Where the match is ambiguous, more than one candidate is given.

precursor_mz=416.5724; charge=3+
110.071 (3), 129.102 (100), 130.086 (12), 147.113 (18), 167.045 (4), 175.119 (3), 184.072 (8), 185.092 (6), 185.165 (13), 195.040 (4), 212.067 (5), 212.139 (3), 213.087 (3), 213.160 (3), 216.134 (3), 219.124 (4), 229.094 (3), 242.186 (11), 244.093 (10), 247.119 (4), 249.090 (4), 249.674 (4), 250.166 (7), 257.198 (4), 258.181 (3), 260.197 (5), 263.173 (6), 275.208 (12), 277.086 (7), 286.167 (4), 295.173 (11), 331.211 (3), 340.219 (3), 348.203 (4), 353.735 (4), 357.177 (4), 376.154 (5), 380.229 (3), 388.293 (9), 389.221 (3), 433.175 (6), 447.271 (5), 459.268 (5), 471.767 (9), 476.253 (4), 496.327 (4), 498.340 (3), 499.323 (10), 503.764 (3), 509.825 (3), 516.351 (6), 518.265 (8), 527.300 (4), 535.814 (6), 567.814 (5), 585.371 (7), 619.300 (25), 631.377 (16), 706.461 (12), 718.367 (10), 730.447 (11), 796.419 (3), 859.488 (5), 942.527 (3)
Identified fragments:
* 129.102 = y1-H2O
* 130.086 = y1-NH3
* 147.113 = y1
* 242.186 = b2
* 250.166 = y4-NH3++
* 257.198 = y2-H2O
* 258.181 = y2-NH3
* 275.208 = y2
* 357.177 = internal DQL
* 376.154 = internal M(+15.99)EV
* 388.293 = y3
* 389.221 = b3
* 471.767 = y8-CH4SO++
* 498.340 = y4-H2O
* 499.323 = y4-NH3
* 503.764 = y8++
* 516.351 = y4
* 518.265 = b4
* 535.814 = y9-CH4SO++
* 567.814 = y9++
* 631.377 = y5
* 730.447 = y6
* 796.419 = b7-CH4SO
* 859.488 = y7
* 942.527 = y8-CH4SO
Match: LKM(+15.99)EVDQLKK 0.99
Mods: oxidation on M3 | Molecular formula: C54H98N14O17S | Organism: Homo sapiens

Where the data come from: The origin of the sample is Homo sapiens. Sample details: clinical group: histologically normal; time: adult; material: retina; extract: basic reversed-phase peptide fractionation; method: basic reversed-phase fractionation, LTQ Orbitrap Elite; fraction: 07. Enzymatic digestion was performed using trypsin. The fragments were produced by HCD.